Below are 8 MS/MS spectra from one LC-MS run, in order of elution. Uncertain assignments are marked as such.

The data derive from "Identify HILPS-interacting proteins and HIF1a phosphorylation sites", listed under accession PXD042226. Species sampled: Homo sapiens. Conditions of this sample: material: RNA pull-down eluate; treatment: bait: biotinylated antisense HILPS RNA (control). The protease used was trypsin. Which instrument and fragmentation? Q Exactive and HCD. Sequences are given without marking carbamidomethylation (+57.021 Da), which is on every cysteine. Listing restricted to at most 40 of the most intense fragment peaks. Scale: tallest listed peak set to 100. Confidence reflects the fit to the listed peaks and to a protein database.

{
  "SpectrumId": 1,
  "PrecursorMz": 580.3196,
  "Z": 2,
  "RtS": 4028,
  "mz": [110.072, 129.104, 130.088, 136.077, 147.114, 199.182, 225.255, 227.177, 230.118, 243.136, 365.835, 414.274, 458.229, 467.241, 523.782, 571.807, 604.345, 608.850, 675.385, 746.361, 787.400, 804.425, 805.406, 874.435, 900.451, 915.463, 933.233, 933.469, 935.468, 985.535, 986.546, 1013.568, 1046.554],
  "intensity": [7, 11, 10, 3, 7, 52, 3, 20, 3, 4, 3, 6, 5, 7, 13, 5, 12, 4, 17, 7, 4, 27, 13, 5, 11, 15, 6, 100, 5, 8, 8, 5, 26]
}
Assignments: none made
Match: unassigned

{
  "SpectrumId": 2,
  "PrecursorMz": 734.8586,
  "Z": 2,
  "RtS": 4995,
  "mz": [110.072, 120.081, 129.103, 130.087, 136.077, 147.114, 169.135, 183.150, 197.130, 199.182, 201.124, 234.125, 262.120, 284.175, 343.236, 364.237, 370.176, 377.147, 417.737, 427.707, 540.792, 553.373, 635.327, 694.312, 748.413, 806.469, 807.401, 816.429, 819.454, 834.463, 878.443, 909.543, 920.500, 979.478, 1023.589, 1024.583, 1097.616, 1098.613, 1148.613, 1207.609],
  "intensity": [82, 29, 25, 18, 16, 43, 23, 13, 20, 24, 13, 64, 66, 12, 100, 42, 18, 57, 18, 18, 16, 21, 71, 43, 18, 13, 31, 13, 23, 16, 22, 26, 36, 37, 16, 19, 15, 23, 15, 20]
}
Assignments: none made
Match: unknown

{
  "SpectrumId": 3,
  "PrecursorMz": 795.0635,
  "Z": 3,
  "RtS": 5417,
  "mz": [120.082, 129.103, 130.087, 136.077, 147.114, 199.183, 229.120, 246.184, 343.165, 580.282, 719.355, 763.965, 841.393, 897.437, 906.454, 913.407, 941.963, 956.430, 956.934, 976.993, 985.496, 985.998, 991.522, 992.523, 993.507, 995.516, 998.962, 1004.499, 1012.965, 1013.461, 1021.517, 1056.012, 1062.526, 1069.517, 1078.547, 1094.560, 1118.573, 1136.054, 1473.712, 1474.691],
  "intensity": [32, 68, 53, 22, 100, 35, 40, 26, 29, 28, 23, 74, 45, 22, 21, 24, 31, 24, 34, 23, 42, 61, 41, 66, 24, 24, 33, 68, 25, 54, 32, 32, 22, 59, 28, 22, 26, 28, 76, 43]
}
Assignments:
y1 +K 147.11
y2 +V 246.18
y16^2+ 906.45
y17^2+ +A 941.96
y18^2+ +S 985.50
b2 +LD 229.12
b3 +N 343.17
b7 719.36
b18^2+ 956.43
b19^2+ +L 1012.97
b20^2+ +L 1069.52
y1-H2O 129.10
y1-NH3 130.09
y16-H2O^2+ 897.44
y18-NH3^2+ 976.99
Imm-F 120.08
Imm-Y 136.08
b18^2+ M+1 956.93
y18^2+ M+1 986.00
b19^2+ M+1 1013.46
Match: LDNASAFQGAVISPHYDSLLVK with a potassium ion in place of a proton (+37.956 Da) (unlocalised)
Estimated confidence: 0.40
Not ruled out: another sequence or form (confidence 0.60)

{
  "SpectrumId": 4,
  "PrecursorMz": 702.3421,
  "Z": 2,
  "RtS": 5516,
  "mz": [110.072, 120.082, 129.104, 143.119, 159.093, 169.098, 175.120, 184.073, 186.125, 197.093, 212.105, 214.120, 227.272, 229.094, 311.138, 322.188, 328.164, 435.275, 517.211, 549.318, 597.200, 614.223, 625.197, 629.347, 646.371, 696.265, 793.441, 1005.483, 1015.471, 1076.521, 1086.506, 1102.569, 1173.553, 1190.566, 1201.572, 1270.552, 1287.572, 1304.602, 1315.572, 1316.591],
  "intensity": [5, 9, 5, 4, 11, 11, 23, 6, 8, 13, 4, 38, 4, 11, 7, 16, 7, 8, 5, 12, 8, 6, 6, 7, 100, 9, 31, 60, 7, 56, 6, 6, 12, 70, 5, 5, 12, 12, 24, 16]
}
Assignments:
y1 +R 175.12
y2 +F 322.19
y3 +L 435.28
y4 +N 549.32
y5 +P 646.37
y6 +F 793.44
y8 +D(-18.01)D 1005.48
y9 +A 1076.52
y10 +N 1190.57
y11 +N 1304.60
b2 +VN 214.12
b3 +N 328.16
y5-NH3 629.35
y11-NH3 1287.57
b2-NH3 197.09
b3-NH3 311.14
a2 186.13
int PN 212.11
int NN 229.09
Imm-F 120.08
Match: VNNAD(-18.01)DFPNLFR
Estimated confidence: 0.45
Not ruled out: VNNADD(-18.01)FPNLFR (confidence 0.45)
Same sequence; the site is what is uncertain.

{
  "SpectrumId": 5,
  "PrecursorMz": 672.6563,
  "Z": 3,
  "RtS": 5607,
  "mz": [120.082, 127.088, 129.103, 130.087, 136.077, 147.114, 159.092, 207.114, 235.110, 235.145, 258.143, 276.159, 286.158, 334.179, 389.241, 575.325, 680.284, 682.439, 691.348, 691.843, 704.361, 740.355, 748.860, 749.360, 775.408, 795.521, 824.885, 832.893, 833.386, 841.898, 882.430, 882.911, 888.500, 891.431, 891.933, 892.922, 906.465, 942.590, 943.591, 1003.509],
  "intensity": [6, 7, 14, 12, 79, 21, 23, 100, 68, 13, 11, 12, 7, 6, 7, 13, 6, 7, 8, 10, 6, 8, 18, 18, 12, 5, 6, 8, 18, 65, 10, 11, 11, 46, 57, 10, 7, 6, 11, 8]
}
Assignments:
y1 +K 147.11
y2 +E 276.16
y3 +L 389.24
y4 +W 575.33
y5 +E 704.36
y6 +A 775.41
y7 +L 888.50
y8 +D 1003.51
y12^2+ 748.86
y13^2+ +W 841.90
y14^2+ +V 891.43
b2 +AY 235.11
b3 +V 334.18
y1-H2O 129.10
y1-NH3 130.09
y2-H2O 258.14
y12-NH3^2+ 740.36
y13-H2O^2+ 832.89
y13-NH3^2+ 833.39
y14-H2O^2+ 882.43
y14-NH3^2+ 882.91
a2 207.11
int VW 286.16
Imm-Y 136.08
Imm-W 159.09
y12^2+ M+1 749.36
y14^2+ M+1 891.93
Match: AYVWDNNKDLAEWLEK with a sodium ion in place of a proton (+21.982 Da) (unlocalised)
Estimated confidence: 0.90

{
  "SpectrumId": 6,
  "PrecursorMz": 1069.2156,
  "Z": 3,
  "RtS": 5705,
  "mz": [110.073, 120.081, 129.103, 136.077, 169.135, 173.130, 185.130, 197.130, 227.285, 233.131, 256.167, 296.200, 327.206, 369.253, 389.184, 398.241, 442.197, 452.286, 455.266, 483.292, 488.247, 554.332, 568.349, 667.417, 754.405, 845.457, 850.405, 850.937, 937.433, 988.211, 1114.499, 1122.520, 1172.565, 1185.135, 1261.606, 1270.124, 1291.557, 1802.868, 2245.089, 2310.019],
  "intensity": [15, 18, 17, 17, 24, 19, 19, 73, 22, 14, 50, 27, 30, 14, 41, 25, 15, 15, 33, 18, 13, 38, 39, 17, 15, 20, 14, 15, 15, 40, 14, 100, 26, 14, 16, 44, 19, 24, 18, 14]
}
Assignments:
y11 1291.56
y16 1802.87
y17^2+ +A 937.43
y21^2+ 1122.52
y24^2+ +PVV 1270.12
b2 +AI 185.13
b3 +A 256.17
b4 +I 369.25
b7 +AAG 568.35
b8 +V 667.42
y24-NH3^2+ 1261.61
int VPV 296.20
int AIAA 327.21
int PGTDA 442.20
Imm-H 110.07
Imm-F 120.08
Imm-Y 136.08
Match: AIAIAAGVPVVPGTDAPITSLHEAHEFSNTYG
Estimated confidence: 0.90

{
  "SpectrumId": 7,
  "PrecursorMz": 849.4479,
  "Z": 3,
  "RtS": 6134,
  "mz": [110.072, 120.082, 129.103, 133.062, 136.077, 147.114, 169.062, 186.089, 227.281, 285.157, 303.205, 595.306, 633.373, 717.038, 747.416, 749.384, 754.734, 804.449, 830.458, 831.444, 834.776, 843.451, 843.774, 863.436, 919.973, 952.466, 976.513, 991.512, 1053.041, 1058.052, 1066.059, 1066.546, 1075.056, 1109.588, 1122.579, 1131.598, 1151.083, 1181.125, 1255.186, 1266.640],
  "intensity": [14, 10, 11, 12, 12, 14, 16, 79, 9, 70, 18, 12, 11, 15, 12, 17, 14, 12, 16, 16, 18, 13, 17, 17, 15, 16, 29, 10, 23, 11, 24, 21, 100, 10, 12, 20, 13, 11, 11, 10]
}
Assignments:
y1 +K 147.11
y3 +GV 303.21
y5 +YE 595.31
y19^2+ 1075.06
y20^2+ +L 1131.60
y20^3+ 754.73
y21^2+ +V 1181.13
b2 +GQ 186.09
b3 +V 285.16
b8 804.45
b16^2+ 863.44
b17^2+ +L 919.97
b18^2+ +I 976.51
b19^2+ +Y 1058.05
b20^2+ +E 1122.58
b21^2+ +G 1151.08
y1-H2O 129.10
y19-H2O^2+ 1066.06
y19-NH3^2+ 1066.55
b2-NH3 169.06
parent-H2O^3+ 843.45
parent-NH3^3+ 843.77
int PAHTLL 633.37
Imm-H 110.07
Imm-Y 136.08
Match: GQVLPAHTLLNTVDVELIYEGVK with a potassium ion in place of a proton (+37.956 Da) (unlocalised)
Estimated confidence: 0.90

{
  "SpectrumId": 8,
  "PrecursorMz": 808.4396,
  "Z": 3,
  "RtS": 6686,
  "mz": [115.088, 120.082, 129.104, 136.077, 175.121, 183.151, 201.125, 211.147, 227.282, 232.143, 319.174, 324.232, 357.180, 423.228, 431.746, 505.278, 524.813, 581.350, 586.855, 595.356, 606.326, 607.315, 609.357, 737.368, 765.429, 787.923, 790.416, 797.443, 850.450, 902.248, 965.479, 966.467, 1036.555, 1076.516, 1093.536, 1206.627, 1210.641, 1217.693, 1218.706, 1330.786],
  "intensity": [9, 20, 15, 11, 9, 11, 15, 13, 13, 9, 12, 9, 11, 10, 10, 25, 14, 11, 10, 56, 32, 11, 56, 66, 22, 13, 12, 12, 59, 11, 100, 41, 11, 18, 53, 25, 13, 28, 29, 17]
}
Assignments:
y1 +R 175.12
y2 +G 232.14
y3 +S 319.17
y5 +SV 505.28
y6 +T 606.33
y7 +M 737.37
y8 +I 850.45
y9 +D 965.48
y10 +Q 1093.54
y11 +L 1206.63
b7 765.43
b8^2+ +P 431.75
b11 +LLE 1217.69
b11^2+ 609.36
b12 +L 1330.79
y10-NH3 1076.52
b8-NH3^2+ 423.23
int LP-CO 183.15
int SL 201.13
int LP 211.15
int LPL 324.23
int LQD 357.18
b11 M+1 1218.71
Match: TLRD(-18.01)PSLPLLELQDIMTSVSGR
Estimated confidence: 0.55
Not ruled out: T(-18.01)LRDPSLPLLELQDIMTSVSGR (confidence 0.20); TLRDPS(-18.01)LPLLELQDIMTSVSGR (confidence 0.15)
Same sequence; the site is what is uncertain.